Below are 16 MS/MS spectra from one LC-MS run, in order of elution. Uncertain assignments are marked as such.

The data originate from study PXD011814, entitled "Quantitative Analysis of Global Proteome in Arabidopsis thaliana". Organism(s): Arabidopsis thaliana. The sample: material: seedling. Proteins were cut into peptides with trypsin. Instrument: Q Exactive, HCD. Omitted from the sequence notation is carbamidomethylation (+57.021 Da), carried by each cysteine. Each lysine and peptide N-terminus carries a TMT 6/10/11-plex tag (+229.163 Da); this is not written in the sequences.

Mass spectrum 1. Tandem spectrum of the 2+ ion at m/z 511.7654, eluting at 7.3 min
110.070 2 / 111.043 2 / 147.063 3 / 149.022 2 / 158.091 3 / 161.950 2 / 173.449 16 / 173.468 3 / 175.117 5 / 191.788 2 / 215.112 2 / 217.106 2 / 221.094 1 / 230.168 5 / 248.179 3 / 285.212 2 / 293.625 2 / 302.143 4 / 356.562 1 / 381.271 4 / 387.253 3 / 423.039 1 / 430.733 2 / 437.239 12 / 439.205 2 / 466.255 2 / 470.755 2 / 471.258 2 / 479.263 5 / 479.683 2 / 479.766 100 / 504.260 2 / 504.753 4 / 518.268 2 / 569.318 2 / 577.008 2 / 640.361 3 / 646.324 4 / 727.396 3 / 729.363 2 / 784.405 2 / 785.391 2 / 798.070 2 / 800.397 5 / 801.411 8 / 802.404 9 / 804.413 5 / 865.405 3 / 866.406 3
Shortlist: no peptide assigned
Neutral mass: 1021.516 Da

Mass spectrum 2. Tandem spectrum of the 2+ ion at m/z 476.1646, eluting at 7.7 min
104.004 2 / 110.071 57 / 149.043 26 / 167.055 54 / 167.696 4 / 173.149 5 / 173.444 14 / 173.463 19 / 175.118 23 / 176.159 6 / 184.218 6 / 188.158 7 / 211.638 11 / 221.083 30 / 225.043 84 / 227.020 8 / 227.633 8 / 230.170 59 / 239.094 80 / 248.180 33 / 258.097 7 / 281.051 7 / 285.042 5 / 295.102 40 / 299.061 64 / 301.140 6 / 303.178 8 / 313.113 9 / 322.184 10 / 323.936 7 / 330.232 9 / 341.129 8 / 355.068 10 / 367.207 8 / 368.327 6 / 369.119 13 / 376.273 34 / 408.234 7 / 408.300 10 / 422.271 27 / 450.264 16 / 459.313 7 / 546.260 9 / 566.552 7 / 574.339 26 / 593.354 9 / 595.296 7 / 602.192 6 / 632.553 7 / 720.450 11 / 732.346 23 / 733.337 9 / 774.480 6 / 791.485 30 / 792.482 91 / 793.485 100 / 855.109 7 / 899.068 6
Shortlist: unknown
Neutral mass: 950.315 Da

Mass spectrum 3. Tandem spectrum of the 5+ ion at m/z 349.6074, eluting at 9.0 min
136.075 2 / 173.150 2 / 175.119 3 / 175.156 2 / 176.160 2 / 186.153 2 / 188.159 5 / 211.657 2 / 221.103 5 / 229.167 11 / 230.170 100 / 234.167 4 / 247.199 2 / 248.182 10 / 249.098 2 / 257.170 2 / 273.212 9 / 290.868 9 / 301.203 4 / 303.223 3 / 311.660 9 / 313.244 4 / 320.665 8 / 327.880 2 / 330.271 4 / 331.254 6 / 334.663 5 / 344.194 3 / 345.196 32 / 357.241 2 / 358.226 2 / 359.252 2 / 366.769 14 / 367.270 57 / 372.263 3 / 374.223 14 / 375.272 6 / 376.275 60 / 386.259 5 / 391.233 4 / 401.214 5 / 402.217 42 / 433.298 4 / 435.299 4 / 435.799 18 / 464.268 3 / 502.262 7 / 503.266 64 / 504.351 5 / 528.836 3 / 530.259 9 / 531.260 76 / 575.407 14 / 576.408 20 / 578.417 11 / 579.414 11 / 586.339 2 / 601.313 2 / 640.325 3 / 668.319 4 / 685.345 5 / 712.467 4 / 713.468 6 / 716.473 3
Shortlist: unassigned
Neutral mass: 1743.001 Da

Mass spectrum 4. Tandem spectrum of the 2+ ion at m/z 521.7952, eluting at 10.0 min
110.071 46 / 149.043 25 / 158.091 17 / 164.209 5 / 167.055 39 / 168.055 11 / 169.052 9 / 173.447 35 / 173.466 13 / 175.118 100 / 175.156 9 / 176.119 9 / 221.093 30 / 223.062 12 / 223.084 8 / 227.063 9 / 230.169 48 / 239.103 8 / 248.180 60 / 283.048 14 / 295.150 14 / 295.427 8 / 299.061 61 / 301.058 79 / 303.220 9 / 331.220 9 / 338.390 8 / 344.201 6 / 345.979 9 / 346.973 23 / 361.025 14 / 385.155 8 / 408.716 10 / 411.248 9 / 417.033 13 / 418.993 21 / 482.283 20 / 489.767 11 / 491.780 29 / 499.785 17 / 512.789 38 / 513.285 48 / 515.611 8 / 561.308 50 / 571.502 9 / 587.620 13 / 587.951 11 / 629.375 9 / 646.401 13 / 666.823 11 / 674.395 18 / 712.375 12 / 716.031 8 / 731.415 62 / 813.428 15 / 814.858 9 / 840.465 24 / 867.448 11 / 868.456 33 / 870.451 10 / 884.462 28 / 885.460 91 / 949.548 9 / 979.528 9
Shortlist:
1) TTEIGHR, 0.50
2) something else, 0.50
Neutral mass: 1041.576 Da
Fragment ions: y1 175.118, y4 482.283, y6 712.375, b1 331.220, b3 561.308, b4 674.395, b5 731.415, y1-17 158.091, y2-17 295.150, a1 303.220, a4 646.401, p-18(2+) 512.789, p-17(2+) 513.285, imm(H) 110.071, tag ion 230.169

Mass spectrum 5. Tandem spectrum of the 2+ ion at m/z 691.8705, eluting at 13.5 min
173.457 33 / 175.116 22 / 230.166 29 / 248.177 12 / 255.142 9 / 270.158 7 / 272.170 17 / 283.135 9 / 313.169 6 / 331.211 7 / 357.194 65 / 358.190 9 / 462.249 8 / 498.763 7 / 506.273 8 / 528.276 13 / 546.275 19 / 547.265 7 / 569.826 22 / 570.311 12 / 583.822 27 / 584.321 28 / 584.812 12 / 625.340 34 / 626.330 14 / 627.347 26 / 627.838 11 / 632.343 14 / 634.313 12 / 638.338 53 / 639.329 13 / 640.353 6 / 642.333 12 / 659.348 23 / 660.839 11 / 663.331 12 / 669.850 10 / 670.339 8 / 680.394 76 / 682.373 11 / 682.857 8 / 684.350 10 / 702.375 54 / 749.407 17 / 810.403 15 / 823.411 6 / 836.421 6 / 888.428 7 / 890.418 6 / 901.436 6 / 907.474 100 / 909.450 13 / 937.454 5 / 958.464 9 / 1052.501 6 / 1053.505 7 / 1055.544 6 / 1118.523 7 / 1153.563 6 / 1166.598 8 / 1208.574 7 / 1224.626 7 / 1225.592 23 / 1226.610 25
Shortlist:
1) TSTDTTTSIAR, 0.70
2) something else, 0.30
Neutral mass: 1381.726 Da
Fragment ions: y1 175.116, y7 749.407, y10 1052.501, b1 331.211, b4 634.313, b6 836.421, b7 937.454, p-18(2+) 682.857, tag ion 230.166, y10+i 1053.505

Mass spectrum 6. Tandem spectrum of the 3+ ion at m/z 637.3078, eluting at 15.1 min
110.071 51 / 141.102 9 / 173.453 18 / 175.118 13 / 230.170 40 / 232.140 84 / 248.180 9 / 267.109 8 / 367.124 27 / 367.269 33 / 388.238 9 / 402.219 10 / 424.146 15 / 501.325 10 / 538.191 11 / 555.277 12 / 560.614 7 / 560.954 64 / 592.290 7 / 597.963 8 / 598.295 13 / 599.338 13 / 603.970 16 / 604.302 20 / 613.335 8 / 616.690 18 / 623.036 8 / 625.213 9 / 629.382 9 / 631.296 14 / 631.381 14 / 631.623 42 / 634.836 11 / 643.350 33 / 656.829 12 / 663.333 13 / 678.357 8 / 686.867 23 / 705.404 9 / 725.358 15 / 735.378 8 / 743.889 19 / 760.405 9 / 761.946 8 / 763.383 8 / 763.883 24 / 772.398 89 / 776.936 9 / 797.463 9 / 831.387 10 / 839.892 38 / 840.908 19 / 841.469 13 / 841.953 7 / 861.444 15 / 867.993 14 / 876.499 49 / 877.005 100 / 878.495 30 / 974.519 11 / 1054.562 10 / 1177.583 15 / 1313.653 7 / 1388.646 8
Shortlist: no reliable match
Neutral mass: 1908.902 Da

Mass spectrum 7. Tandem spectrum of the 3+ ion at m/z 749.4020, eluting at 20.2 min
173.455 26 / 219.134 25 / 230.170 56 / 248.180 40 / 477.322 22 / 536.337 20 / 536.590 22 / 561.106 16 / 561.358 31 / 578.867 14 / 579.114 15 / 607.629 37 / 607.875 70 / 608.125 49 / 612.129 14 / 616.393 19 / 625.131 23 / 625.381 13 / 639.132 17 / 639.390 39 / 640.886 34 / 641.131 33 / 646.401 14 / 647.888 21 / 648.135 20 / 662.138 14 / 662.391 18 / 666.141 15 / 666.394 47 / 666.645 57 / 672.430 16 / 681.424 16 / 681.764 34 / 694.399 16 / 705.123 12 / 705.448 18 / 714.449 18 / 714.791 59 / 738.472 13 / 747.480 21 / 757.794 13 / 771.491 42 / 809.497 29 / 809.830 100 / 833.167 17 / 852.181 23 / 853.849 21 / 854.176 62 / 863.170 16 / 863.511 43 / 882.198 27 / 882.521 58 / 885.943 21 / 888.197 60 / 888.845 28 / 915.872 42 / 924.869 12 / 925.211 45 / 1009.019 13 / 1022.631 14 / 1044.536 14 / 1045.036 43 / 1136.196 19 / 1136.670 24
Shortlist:
1) NLAETESCYKDTK, 0.40
2) something else, 0.60
Neutral mass: 2245.184 Da
Fragment ions: y2 477.322, tag ion 230.170

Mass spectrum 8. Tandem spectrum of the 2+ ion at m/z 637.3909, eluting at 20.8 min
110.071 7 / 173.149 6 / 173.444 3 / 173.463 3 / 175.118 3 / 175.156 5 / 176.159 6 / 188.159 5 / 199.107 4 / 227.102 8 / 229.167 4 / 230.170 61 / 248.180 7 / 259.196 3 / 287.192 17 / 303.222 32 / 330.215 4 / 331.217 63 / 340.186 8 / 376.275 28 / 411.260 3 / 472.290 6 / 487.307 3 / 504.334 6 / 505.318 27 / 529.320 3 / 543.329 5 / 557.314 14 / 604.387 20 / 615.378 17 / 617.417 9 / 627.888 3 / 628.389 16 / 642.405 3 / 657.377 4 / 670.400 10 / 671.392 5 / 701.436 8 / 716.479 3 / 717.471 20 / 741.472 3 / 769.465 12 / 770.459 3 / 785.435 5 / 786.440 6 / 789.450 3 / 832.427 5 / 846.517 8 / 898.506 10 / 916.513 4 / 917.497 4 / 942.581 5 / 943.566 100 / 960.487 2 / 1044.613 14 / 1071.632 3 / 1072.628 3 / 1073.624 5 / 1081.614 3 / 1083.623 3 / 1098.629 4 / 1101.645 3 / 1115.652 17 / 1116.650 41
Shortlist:
1) TPELVEK, 0.85
2) TPEIVEK, 0.10
Elemental formula: C52[13C]8H102N10[15N]2O17; Neutral mass: 1272.767 Da; Stretches of unproven order: none
Fragment ions under the best match: y1 376.275, y2 505.318, y3 604.387, y4 717.471, y5 846.517, y6 943.566, y6(2+) 472.290, b1 331.217, b3 557.314, b4 670.400, b5 769.465, b6 898.506, y2-18 487.307, a1 303.222, a3 529.320, a4 642.405, a5 741.472, p-18(2+) 628.389, internal PE-28 199.107, internal PE 227.102, internal PEL 340.186, tag ion 230.170

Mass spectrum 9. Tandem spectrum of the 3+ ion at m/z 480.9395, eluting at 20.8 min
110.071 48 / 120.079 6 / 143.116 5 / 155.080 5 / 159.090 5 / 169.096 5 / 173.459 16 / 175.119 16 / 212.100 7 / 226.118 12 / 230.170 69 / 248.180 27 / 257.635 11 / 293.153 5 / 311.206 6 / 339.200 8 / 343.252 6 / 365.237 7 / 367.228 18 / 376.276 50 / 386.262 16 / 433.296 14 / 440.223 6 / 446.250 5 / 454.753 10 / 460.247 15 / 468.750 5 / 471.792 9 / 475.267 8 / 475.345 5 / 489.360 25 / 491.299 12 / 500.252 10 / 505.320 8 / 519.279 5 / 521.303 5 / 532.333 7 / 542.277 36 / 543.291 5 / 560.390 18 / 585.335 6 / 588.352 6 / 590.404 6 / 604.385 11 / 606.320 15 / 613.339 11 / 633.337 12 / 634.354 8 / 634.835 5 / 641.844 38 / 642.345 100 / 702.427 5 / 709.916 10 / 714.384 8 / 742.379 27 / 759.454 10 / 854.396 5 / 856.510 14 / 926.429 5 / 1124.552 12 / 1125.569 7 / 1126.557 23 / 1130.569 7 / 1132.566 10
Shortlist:
1) HM(ox)APGAVLMLR, 0.70
2) something else, 0.30
Neutral mass: 1439.797 Da
Fragment ions: y1 175.119, y4 532.333, y6 702.427, y7 759.454, y8 856.510, b1 367.228, b2(2+) 257.635, b3(2+) 293.153, b3-64 521.303, p-17(3+) 475.267, imm(H) 110.071, tag ion 230.170

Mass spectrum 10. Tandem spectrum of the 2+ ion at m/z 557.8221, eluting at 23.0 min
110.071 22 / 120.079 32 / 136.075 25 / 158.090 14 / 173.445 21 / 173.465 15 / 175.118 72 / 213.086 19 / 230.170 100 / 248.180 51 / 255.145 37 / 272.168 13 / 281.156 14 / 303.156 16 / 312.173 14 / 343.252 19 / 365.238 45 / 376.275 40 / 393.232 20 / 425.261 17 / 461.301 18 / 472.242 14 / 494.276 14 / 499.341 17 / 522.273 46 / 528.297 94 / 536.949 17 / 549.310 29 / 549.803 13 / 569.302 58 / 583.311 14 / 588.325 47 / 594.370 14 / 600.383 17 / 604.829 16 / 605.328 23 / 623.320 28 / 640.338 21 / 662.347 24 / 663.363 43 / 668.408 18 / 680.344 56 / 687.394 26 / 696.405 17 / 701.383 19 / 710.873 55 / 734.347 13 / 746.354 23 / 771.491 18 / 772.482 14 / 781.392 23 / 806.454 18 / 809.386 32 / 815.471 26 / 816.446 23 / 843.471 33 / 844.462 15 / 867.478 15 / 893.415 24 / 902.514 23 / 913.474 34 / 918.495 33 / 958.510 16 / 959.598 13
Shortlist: not identified
Neutral mass: 1113.630 Da

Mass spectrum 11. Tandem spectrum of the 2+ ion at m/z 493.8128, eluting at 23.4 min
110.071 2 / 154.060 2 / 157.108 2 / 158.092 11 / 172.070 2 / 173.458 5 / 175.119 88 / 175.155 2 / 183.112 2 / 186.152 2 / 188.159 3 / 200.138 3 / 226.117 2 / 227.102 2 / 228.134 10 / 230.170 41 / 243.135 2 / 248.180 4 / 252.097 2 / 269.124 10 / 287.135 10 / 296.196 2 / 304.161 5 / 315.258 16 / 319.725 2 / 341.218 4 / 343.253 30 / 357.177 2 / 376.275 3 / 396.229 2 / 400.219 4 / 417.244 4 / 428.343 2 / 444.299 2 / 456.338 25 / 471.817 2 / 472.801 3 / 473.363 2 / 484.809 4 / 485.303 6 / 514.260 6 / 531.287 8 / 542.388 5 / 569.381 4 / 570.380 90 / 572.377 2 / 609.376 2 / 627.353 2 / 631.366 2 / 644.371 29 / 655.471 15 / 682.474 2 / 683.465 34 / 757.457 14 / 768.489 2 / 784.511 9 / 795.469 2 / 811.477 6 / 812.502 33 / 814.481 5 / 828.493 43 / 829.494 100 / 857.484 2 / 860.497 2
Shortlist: none found
Neutral mass: 985.611 Da

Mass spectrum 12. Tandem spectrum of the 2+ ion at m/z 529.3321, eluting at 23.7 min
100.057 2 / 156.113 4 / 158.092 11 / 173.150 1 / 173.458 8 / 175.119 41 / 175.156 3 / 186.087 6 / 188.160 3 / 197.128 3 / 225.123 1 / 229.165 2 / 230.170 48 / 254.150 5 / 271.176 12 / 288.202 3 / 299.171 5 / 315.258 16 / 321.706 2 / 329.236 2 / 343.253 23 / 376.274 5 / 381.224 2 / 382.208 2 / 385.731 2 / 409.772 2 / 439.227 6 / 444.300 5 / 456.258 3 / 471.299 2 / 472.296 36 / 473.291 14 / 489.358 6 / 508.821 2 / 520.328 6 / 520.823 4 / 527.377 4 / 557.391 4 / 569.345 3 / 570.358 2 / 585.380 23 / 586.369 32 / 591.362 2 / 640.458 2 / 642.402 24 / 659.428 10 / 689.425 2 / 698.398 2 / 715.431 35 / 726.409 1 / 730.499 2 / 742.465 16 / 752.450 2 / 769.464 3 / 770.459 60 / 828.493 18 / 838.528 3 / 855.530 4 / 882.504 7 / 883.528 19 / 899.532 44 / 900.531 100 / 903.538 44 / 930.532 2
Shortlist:
1) LEIGQIR, 0.80
2) LELGQLR, 0.05
Neutral mass: 1056.650 Da
Fragment ions under the best match: y1 175.119, y2 288.202, y5 586.369, b1 343.253, b2 472.296, b3 585.380, b4 642.402, b5 770.459, y1-17 158.092, y2-17 271.176, y4-17 456.258, y5-17 569.345, b5-18 752.450, a1 315.258, a2 444.300, a5 742.465, p-18(2+) 520.328, internal GQ 186.087, internal IGQ 299.171, tag ion 230.170

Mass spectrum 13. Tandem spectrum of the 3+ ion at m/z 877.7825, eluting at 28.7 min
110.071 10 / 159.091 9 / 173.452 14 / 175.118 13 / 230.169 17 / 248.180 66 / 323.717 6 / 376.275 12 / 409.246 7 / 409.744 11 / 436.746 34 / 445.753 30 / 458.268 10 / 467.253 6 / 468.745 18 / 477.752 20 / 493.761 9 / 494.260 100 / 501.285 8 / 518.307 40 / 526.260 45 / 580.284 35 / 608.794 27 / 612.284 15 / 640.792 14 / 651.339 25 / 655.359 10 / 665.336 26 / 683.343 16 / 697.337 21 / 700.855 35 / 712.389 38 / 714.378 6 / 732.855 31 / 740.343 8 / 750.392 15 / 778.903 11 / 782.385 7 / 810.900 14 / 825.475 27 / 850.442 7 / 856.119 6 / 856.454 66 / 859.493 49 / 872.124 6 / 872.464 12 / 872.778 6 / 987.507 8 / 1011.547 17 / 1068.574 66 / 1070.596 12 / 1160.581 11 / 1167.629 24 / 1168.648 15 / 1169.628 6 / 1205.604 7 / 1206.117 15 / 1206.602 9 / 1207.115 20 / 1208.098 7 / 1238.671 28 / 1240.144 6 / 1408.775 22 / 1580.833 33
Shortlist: none found
Neutral mass: 2630.326 Da

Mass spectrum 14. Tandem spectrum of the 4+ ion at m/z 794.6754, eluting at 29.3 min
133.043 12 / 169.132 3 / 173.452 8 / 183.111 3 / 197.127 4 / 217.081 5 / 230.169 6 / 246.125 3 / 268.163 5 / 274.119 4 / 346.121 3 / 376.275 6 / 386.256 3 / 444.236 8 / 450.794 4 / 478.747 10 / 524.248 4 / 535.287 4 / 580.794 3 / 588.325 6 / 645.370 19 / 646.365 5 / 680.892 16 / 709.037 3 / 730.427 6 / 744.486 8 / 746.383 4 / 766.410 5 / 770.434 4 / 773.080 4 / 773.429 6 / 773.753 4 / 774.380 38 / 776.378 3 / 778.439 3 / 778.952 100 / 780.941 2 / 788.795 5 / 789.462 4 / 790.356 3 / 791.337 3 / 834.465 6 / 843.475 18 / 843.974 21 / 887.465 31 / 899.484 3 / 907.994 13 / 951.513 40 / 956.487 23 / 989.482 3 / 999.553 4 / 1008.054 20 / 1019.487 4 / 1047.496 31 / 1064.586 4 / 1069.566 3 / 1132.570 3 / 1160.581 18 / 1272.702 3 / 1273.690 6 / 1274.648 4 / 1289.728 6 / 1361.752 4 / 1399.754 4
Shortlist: unknown
Neutral mass: 3174.672 Da

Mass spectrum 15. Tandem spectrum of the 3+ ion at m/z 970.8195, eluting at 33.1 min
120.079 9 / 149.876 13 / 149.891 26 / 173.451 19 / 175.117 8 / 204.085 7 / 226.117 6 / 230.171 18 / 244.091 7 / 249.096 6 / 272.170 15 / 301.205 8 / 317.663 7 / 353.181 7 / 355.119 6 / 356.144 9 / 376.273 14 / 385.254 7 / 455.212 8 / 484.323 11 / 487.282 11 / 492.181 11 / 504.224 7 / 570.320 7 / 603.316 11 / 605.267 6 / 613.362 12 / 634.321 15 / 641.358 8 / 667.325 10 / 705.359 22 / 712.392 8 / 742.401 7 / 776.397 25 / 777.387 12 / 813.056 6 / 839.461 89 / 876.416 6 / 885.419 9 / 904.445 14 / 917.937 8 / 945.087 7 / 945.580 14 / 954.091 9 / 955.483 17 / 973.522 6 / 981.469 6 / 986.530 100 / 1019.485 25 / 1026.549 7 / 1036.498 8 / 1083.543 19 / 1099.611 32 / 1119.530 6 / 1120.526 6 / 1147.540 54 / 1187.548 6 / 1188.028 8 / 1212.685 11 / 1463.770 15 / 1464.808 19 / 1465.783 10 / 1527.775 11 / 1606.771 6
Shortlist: no confident match
Neutral mass: 2909.437 Da

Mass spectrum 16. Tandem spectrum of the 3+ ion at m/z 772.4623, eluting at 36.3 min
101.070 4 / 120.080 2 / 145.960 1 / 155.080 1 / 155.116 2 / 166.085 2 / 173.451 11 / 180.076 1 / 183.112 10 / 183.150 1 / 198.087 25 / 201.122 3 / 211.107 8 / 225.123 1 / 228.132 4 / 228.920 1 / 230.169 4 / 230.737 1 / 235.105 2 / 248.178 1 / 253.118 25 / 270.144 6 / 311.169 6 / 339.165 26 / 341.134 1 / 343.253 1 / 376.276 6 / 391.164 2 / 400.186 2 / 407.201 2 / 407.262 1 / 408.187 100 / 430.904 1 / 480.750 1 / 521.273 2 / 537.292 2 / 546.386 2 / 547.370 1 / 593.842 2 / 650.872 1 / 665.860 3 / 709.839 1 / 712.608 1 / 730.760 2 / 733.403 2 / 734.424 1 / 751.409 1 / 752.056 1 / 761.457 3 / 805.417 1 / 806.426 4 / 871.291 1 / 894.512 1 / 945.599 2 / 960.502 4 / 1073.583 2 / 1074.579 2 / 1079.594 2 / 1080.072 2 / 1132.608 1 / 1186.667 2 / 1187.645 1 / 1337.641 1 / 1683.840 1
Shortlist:
1) LYNADPGLLIALANTGIK, 0.90
Elemental formula: C101[13C]8H181N23[15N]2O29; Neutral mass: 2314.365 Da; Stretches of unproven order: Y2-D5, P6-G7, I10-A11, L12-T15, G16-I17
Fragment ions: y1 376.276, y3 546.386, y7 945.599, b1 343.253, b5 806.426, b7 960.502, b8 1073.583, b9 1186.667, tag ion 230.169, b8+i 1074.579